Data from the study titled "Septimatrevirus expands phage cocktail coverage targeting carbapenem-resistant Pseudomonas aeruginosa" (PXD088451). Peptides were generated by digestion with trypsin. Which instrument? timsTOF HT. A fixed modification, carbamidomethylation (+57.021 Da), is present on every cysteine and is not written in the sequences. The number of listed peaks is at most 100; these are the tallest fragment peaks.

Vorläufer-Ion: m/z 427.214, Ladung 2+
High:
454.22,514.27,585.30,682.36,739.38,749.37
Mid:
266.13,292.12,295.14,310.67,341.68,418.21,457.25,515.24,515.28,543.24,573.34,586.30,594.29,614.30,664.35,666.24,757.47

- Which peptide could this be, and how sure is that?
  1) NGPAGYFK: near certain, 99%

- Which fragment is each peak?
  457.25: y3 +YFK, 514.27: y4 +G, 585.30: y5 +A, 682.36: y6 +P, 341.68: y6(2+), 739.38: y7 +G, 418.21: precursor-H2O(2+)

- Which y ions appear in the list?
  y3, y4, y5, y6 and y7.

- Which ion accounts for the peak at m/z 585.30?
  What appears at m/z 585.30 is y5, namely the last 5 residues (AGYFK), charge 1+.

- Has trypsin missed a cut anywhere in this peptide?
  There are none.